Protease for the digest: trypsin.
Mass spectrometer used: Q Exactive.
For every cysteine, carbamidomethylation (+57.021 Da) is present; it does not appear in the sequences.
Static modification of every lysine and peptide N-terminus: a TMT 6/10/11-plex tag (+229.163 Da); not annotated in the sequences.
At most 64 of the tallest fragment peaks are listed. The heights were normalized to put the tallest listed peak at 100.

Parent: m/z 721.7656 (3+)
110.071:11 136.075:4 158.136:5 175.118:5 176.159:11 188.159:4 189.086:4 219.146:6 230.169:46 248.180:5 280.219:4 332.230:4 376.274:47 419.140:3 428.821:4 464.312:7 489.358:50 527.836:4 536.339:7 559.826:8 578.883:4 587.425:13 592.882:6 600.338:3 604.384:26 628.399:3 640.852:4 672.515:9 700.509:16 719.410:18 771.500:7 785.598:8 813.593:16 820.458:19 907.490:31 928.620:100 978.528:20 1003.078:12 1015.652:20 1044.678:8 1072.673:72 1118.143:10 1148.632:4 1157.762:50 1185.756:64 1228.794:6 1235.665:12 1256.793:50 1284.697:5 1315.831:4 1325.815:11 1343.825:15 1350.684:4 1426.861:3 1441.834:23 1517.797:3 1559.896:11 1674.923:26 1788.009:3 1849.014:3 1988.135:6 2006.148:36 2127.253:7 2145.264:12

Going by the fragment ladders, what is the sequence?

For the precursor at m/z 721.7656 in charge state 3+, the neutral mass is 2162.275 Da.

y series, read from the C-terminus, starting from water plus a proton (19.018):
y1 376.274: +357.256 = K(+229.16)
y2 489.358: +113.084 = L/I
y3 604.384: +115.026 = D
y4 719.410: +115.026 = D
y5 820.458: +101.048 = T
y6 907.490: +87.032 = S
y7 978.528: +71.038 = A
y9 1148.632: +170.104 = a gap that fits A + V, or G + L/I (order open)
y10 1235.665: +87.033 = S
y11 1350.684: +115.019 = D
Mass difference, last y ion to MH+: 812.60 = a gap of unknown composition

b ions, from the N-terminus, starting at a proton (1.007):
b1 587.425: +586.418 = K(+229.16) with the terminal +229.16
b2 700.509: +113.084 = L/I
b3 813.593: +113.084 = L/I
b4 928.620: +115.027 = D
b5 1015.652: +87.032 = S
b6 1072.673: +57.021 = G
b7 1185.756: +113.083 = L/I
b8 1256.793: +71.037 = A
b9 1343.825: +87.032 = S
b11 1559.896: +216.071 = a gap that fits D + T, or E + S (order open)
b12 1674.923: +115.027 = D
b13 1788.009: +113.086 = L/I
Delta mass, final b ion to full peptide (MH+ minus water): 357.26 = K(+229.16)

KLLDSGLASTDDIK, calculated mass 2162.277 Da, is the peptide that was matched. These steps cannot tell L from I.

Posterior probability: 99%
Fragment matches: b4 (928.620), b6 (1072.673), b7 (1185.756), b8 (1256.793), a7 (1157.762), y2 (489.358), y1 (376.274), intact tag (230.169), y6 (907.490), y3 (604.384), b12 (1674.923), y7 (978.528), b5 (1015.652), y5 (820.458), y4 (719.410), b2 (700.509), b3 (813.593), b9 (1343.825), b1 (587.425), y10 (1235.665), b11 (1559.896), b9-H2O (1325.815), a2 (672.515), a3 (785.598), a6 (1044.678), a8 (1228.794), y11 (1350.684), b6-H2O²⁺ (527.836), a9 (1315.831), y9 (1148.632), int. ST (189.086), int. STDD (419.140), b13 (1788.009), b10-H2O (1426.861)